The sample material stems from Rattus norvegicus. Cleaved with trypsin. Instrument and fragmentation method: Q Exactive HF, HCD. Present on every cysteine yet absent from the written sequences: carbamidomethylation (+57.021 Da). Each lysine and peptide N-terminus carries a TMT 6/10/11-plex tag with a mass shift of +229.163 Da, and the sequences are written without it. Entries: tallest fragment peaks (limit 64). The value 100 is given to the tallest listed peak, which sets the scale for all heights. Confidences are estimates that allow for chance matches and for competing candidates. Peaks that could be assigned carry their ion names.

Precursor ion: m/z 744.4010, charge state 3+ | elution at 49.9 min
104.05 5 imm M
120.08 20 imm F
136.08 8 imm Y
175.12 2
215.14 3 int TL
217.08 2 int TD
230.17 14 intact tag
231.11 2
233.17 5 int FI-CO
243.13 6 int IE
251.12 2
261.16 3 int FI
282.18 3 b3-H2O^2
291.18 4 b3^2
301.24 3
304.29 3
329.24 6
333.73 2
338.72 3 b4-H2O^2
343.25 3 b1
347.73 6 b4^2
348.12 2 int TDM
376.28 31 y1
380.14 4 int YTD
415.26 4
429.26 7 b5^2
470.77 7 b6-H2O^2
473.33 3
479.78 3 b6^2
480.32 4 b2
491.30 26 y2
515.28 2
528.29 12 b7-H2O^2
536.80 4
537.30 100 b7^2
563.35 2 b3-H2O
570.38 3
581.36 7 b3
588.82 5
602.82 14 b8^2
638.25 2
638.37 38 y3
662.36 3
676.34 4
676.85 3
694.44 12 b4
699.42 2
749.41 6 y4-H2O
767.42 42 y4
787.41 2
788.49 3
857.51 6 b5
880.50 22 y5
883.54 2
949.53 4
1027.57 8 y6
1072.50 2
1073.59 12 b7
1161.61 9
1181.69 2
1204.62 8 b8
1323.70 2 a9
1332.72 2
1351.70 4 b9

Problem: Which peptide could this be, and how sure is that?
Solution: IHTLYTDMFIEFDK
How sure: 99%